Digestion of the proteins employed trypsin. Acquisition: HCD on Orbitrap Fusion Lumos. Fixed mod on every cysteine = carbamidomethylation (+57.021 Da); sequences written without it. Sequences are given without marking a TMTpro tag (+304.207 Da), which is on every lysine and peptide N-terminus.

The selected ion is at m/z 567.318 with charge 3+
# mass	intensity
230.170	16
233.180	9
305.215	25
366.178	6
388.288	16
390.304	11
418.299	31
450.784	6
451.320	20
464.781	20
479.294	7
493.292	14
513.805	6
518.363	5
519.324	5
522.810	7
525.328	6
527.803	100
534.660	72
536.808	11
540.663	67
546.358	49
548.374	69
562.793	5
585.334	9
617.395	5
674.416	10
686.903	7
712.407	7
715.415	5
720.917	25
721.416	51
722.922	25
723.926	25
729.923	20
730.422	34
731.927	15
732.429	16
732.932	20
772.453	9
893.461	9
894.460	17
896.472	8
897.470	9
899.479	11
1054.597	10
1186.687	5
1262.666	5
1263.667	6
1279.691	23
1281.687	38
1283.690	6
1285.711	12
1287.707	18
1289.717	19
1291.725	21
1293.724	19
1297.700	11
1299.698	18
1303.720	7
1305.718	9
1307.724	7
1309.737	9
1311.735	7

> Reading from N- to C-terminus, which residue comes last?
That is lysine (K).

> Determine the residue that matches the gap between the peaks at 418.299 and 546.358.
Delta = 128.059; match: glutamine (Q) (residue mass 128.059).

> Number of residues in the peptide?
It contains 9 residues.

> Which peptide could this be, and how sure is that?
LQPERGS(+79.97)PK
Reliability: 0.99

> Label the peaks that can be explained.
tag ion	305.215
a1	390.304
b1	418.299
y1	451.320
b5^2+	464.781
b6^2+	493.292
a2	518.363
b7-H3PO4^2+	527.803
precursor-H3PO4^3+	534.660
b2	546.358
y2	548.374
y3-H3PO4	617.395
y4-H3PO4	674.416
b4	772.453
b7-H3PO4	1054.597

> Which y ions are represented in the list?
y1 and y2.

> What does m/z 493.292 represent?
The peak at m/z 493.292 is b6^2+: the first 6 residues (LQPERG), charge 2+.